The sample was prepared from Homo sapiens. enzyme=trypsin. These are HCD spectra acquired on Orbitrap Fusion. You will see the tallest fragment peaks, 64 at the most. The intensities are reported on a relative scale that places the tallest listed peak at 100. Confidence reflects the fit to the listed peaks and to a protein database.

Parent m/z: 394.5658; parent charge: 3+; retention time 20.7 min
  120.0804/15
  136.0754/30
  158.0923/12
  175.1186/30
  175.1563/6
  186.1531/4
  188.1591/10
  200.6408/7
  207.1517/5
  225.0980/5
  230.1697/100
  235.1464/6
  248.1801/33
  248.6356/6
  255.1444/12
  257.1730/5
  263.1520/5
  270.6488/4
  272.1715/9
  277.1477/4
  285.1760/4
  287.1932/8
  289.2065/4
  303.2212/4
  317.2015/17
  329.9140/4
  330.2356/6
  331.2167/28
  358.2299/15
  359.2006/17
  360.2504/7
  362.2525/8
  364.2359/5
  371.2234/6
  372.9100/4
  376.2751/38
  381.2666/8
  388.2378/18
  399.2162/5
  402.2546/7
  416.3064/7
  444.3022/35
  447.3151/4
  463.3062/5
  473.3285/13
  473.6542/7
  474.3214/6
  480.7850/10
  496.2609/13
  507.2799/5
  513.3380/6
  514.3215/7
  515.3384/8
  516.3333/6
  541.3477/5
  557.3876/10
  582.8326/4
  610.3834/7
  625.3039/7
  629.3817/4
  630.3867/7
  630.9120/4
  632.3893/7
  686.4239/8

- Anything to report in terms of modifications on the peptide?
  Yes, list a TMT 6/10/11-plex tag on the N-terminus.

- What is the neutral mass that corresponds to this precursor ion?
  In daltons, 1180.676, from (m/z − 1.00728) × 3.

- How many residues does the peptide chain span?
  Residue count: 8.

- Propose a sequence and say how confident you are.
  [TMT6plex]-TIIEHSPR (confidence 99%)

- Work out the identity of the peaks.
  158.0923 -> y1-NH3 | 175.1186 -> y1 | 230.1697 -> tag ion | 248.6356 -> y4(2+) | 255.1444 -> y2-NH3 | 272.1715 -> y2 | 303.2212 -> a1 | 331.2167 -> b1 | 359.2006 -> y3 | 416.3064 -> a2 | 444.3022 -> b2 | 496.2609 -> y4 | 557.3876 -> b3 | 625.3039 -> y5 | 686.4239 -> b4

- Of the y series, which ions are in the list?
  y1, y2, y3, y4 and y5.

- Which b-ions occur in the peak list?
  b1, b2, b3 and b4.

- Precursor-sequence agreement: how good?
  theoretical_mz=394.5662; error=-1.0 ppm.

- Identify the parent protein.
  Mitogen-activated protein kinase kinase kinase 15 (MAP3K15, Q6ZN16), residues 498 to 505.